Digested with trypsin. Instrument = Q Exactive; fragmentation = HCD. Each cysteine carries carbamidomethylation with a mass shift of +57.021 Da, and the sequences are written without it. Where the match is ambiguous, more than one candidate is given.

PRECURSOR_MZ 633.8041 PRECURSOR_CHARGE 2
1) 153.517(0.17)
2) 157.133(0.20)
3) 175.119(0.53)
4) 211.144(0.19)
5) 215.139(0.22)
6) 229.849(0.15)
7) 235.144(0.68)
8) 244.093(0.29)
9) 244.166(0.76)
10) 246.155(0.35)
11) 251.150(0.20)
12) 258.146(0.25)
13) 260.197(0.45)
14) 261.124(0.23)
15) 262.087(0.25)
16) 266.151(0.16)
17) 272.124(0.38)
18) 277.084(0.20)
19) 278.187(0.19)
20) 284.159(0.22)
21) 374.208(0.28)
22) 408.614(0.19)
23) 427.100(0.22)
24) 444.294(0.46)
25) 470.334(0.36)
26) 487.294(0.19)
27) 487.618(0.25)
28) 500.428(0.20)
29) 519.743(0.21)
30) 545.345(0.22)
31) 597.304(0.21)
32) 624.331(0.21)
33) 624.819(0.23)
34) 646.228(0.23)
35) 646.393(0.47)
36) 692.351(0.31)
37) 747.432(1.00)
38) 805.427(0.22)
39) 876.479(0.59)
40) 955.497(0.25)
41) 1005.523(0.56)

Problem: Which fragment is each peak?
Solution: 175.119 y1 +R; 444.294 y4 +GVI; 545.345 y5 +T; 646.393 y6 +T; 747.432 y7 +T; 876.479 y8 +E; 1005.523 y9 +E; 262.087 b3 +GGM(ox); 258.146 TGV internal

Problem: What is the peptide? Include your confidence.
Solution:
1) GGM(ox)EETTTGVIR | secure, 99%